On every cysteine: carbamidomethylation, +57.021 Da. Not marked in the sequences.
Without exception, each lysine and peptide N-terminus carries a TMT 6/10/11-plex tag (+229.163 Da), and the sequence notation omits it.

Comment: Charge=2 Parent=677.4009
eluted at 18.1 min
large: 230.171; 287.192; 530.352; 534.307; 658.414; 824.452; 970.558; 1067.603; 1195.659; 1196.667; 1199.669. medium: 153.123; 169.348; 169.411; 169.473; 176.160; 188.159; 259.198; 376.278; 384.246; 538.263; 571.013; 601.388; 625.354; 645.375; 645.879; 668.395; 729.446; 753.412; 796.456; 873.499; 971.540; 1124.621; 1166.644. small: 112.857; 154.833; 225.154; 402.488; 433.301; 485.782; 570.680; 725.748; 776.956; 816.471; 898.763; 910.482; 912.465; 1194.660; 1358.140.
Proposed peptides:
  GPPGSAGAPGK - 99%
Intensity explained: 66%
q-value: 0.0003
Source protein: Collagen alpha-1(I) chain (COL1A1, P02452)
Organism: Homo sapiens
Observed mass: 1352.787 Da
Fragment ions:
230.171,intact tag
530.352,y3+
534.307,y10++
287.192,b1+
824.452,b8+
1067.603,y10+
970.558,y9+
658.414,y5+
376.278,y1+
796.456,a8+
753.412,b7+
601.388,y4+
384.246,b2+
668.395,p-H2O++
259.198,a1+
625.354,b5+
873.499,y8+
729.446,y6+
485.782,y9++
816.471,y7+
433.301,y2+

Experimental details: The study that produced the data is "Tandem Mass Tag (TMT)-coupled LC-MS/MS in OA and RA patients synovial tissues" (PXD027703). Organism of origin: Homo sapiens. Conditions of this sample: run type: fraction series; material: synovial tissue; mixed groups: rheumatoid arthritis pools and osteoarthritis pools; extract: high pH reversed-phase peptide fraction. Protease: trypsin. Run on Q Exactive, fragmented with HCD.